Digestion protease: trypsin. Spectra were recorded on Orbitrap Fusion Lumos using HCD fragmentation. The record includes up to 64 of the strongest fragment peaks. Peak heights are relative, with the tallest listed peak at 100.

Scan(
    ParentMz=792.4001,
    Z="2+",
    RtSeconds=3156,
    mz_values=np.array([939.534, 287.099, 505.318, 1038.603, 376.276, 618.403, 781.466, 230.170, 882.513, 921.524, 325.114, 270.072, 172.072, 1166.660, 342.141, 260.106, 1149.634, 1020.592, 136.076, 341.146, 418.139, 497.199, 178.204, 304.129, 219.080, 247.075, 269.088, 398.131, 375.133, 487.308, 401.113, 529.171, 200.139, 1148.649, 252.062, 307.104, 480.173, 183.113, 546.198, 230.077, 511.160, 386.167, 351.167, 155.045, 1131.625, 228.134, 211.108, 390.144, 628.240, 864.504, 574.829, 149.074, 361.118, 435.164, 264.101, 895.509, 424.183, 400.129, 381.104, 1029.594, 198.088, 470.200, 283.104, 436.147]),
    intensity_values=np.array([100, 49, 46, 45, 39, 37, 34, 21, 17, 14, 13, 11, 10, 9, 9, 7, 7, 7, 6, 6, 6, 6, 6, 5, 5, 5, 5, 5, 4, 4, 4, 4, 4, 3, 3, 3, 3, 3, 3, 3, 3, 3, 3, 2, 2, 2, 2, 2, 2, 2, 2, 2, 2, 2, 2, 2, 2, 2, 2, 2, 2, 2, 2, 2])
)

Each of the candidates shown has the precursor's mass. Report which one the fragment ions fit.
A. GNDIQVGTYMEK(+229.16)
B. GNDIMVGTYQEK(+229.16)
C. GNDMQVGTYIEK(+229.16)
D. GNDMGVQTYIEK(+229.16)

(C)

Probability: 0.99
Ion assignments:
* 136.076 = imm(Y)
* 155.045 = b2-NH3
* 172.072 = b2
* 200.139 = int(QV-CO)
* 219.080 = int(DM-CO)
* 228.134 = int(QV)
* 230.077 = int(ND)
* 230.170 = cleaved tag
* 247.075 = int(DM)
* 260.106 = int(MQ)
* 269.088 = b3-H2O
* 270.072 = b3-NH3
* 287.099 = b3
* 361.118 = int(NDM)
* 375.133 = int(DMQ)
* 376.276 = y1
* 390.144 = a4
* 400.129 = b4-H2O
* 401.113 = b4-NH3
* 418.139 = b4
* 487.308 = y2-H2O
* 505.318 = y2
* 529.171 = b5-NH3
* 546.198 = b5
* 574.829 = y8-H2O++
* 618.403 = y3
* 628.240 = b6-NH3
* 781.466 = y4
* 864.504 = y5-H2O
* 882.513 = y5
* 921.524 = y6-H2O
* 939.534 = y6
* 1020.592 = y7-H2O
* 1038.603 = y7
* 1148.649 = y8-H2O
* 1149.634 = y8-NH3
* 1166.660 = y8